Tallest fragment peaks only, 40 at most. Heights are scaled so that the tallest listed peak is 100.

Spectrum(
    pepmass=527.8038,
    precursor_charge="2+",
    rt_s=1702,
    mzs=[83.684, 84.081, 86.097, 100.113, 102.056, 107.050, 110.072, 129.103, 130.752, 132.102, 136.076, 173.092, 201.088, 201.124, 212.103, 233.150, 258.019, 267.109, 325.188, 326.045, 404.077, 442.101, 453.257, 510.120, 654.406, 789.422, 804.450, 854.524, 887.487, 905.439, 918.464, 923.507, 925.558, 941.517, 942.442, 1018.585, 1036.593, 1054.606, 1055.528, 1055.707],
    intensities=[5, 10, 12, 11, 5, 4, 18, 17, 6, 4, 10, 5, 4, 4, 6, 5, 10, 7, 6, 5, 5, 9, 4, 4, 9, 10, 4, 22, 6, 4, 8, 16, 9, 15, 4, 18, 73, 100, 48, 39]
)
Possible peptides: {"EASLKRHTL": "99%"}
Monoisotopic mass: 1053.5931 Da
Matched intensity: 40%
Bonds covered: 5 of 8
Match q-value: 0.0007
Organism: Homo sapiens
Residues whose order the peaks leave open: S3-L4, K5-H7
Matched peaks:
  84.081 K-NH3 immonium
  86.097 L/I immonium
  102.056 a1
  110.072 H immonium
  132.102 y1
  173.092 a2
  201.088 b2
  233.150 y2
  453.257 b8-H2O++
  654.406 y5
  804.450 b7-H2O
  854.524 y7
  923.507 b8
  925.558 y8
  1054.606 parent

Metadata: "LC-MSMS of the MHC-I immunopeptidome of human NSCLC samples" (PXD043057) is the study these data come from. Sampled organism(s): Homo sapiens. The samples were not digested with a protease. The data come from orbitrap.